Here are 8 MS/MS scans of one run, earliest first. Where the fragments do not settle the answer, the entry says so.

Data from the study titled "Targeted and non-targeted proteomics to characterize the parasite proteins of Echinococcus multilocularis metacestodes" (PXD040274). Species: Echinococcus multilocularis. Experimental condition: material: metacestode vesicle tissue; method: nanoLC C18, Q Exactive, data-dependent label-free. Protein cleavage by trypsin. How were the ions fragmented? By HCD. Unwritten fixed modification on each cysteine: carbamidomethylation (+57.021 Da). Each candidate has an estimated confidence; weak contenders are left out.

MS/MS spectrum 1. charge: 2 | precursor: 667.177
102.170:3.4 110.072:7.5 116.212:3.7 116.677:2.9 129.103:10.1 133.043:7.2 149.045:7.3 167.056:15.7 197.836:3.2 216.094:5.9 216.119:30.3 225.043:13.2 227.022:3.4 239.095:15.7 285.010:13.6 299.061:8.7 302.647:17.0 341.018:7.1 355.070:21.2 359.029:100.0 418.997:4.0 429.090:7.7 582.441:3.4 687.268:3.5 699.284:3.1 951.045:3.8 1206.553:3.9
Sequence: unassigned
Measured neutral mass: 1332.339 Da

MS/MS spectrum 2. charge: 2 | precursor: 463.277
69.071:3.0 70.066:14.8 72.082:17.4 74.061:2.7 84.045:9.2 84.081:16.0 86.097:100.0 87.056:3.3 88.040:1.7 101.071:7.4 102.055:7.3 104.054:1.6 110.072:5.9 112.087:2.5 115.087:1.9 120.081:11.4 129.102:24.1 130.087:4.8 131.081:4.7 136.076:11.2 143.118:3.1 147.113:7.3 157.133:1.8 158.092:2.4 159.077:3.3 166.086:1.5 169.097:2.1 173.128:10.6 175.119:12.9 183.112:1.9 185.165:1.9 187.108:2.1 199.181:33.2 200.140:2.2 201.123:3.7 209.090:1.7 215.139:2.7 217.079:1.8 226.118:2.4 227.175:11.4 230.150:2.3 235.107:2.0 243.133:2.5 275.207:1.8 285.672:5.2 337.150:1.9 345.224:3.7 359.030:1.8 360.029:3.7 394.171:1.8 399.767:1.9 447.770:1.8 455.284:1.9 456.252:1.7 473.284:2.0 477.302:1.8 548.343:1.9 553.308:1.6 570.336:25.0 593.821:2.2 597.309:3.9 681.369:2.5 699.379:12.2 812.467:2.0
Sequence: LLDKSPPR (0.40)
Measured neutral mass: 924.539 Da
Peak assignments:
70.066: imm P
84.081: imm K-NH3
86.097: imm L/I
88.040: imm D
112.087: imm R-NH3
158.092: y1-NH3
175.119: y1
199.181: a2
227.175: b2
456.252: y4
681.369: y6-H2O
699.379: y6
812.467: y7

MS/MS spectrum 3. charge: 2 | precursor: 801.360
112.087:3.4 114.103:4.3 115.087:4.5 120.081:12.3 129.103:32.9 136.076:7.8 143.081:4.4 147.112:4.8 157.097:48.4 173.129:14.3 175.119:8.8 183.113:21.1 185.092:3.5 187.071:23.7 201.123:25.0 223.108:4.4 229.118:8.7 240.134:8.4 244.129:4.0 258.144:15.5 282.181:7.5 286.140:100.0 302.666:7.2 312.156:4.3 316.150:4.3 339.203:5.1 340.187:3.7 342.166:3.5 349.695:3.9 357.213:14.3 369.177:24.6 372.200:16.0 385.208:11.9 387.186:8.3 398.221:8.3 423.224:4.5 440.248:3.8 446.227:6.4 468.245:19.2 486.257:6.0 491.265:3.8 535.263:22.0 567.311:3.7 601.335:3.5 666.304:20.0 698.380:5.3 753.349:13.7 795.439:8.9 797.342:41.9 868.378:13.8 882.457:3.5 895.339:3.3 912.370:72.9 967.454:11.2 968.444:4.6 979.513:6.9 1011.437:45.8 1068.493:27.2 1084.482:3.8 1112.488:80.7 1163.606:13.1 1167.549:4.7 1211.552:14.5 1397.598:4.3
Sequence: no reliable match
Measured neutral mass: 1600.705 Da

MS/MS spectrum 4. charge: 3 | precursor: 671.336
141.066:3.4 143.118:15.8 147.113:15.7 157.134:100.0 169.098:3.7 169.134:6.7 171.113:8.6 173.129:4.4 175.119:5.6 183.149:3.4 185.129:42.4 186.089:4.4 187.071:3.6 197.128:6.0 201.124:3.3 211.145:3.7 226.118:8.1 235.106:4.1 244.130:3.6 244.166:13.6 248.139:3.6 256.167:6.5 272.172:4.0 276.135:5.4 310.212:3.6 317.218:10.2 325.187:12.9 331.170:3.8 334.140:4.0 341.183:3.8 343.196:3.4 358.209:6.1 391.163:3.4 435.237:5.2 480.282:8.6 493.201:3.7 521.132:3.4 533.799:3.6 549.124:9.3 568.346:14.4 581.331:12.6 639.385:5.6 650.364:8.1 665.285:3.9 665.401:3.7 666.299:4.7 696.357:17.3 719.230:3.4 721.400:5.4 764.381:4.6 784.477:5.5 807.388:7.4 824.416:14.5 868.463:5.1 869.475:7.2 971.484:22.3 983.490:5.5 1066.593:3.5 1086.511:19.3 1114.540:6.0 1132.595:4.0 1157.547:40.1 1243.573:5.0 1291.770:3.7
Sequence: no confident match
Measured neutral mass: 2010.986 Da

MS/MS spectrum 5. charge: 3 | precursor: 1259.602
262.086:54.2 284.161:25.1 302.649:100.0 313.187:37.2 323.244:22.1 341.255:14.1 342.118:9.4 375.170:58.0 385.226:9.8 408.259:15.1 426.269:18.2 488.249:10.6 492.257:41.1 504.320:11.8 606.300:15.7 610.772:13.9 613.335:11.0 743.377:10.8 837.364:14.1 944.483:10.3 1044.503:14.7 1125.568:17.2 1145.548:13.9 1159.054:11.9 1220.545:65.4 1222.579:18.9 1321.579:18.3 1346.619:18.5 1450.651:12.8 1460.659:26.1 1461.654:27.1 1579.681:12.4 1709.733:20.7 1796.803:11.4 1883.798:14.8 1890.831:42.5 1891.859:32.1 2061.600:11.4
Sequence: unidentified
Measured neutral mass: 3775.784 Da

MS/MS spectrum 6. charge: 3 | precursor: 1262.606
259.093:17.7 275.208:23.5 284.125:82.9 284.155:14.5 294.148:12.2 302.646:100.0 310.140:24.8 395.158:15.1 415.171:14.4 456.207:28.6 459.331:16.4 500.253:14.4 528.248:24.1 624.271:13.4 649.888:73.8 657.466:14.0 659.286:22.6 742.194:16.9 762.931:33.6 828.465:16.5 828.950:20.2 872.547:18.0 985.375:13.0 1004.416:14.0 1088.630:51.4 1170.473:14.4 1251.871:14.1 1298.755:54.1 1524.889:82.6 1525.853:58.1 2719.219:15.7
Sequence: unidentified
Measured neutral mass: 3784.796 Da

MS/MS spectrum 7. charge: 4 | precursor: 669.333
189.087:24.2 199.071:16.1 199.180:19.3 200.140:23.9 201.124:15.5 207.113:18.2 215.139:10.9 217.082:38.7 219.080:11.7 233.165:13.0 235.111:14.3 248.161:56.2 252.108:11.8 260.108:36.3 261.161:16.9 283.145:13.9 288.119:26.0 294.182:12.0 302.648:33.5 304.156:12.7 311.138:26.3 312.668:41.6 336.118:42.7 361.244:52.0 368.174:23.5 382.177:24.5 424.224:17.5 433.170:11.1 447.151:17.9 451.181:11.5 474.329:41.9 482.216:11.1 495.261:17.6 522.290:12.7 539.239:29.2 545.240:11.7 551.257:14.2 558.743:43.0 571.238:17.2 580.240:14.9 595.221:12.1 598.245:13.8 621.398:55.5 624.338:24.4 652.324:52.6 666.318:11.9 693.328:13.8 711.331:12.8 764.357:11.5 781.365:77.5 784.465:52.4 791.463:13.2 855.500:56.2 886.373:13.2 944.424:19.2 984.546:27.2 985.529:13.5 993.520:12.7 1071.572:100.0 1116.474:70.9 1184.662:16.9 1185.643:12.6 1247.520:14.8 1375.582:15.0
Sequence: no reliable match
Measured neutral mass: 2673.303 Da

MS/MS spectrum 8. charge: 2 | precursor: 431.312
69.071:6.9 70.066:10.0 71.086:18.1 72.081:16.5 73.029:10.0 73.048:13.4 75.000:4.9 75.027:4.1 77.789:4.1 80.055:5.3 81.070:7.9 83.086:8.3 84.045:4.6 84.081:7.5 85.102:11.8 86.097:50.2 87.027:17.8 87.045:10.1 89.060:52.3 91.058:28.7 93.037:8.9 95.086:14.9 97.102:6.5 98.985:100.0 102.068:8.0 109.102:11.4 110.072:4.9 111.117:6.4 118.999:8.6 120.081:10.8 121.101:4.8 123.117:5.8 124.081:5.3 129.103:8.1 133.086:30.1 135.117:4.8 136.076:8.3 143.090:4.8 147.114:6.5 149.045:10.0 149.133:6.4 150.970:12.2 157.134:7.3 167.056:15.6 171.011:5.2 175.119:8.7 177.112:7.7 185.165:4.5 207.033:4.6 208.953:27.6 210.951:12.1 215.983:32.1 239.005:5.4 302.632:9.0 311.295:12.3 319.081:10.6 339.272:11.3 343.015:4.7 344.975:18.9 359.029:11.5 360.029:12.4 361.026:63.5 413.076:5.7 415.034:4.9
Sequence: unassigned
Measured neutral mass: 860.609 Da